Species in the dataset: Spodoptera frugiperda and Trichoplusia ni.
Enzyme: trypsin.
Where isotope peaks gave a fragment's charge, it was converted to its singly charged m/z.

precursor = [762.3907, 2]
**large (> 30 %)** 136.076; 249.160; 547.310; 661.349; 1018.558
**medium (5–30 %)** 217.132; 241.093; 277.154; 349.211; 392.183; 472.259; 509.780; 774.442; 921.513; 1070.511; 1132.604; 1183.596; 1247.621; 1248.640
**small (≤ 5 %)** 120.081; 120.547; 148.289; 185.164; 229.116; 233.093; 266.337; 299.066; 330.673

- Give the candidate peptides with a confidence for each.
  YLDNPFLNPTTTK
How sure: 99%

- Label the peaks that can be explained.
  120.081 is imm F, 136.076 is imm Y, 249.160 is a2+, 277.154 is b2+, 349.211 is y3+, 392.183 is b3+, 472.259 is internal-NPFL, 509.780 is y9++, 547.310 is y5+, 661.349 is y6+, 774.442 is y7+, 921.513 is y8+, 1018.558 is y9+, 1132.604 is y10+, 1247.621 is y11+